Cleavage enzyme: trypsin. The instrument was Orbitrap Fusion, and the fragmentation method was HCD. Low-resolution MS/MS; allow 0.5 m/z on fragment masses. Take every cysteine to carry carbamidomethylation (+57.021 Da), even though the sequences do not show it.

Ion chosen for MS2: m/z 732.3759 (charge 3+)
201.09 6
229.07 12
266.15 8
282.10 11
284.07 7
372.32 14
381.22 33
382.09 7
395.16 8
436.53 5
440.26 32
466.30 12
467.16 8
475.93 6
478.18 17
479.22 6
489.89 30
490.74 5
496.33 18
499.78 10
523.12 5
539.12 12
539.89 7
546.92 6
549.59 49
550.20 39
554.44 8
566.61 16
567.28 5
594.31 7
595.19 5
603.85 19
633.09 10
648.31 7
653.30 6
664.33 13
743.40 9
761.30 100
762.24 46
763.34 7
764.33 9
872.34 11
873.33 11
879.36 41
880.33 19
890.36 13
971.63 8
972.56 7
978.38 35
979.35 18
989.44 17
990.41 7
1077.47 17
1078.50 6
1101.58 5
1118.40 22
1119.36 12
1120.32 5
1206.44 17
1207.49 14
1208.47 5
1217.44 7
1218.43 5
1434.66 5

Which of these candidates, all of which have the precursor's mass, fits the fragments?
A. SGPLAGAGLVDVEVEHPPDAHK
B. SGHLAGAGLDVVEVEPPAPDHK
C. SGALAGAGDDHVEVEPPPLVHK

Choose B, SGHLAGAGLDVVEVEPPAPDHK. b and y ions matched to peaks: 4 for A, 26 for B and 3 for C.

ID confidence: 99%
Fragment ions:
266.15: y2-H2O
282.10: b3
284.07: y2
381.22: y7^2
395.16: b4
440.26: b10^2
466.30: b5
478.18: y4-H2O or y13^3
489.89: b11^2
496.33: y4
523.12: b6
539.12: b12^2
550.20: y5-NH3
567.28: y5
594.31: b7
603.85: b13^2
653.30: b14^2
664.33: y6
743.40: y7-H2O
761.30: y7
762.24: y7 13C
764.33: b9
872.34: y8-H2O
873.33: y8-NH3
879.36: b10
880.33: b10 13C
890.36: y8
978.38: b11
979.35: b11 13C
989.44: y9
990.41: y9 13C
1077.47: b12
1078.50: b12 13C
1118.40: y10
1119.36: y10 13C
1206.44: b13
1207.49: b13 13C
1217.44: y11
1218.43: y11 13C
1434.66: b15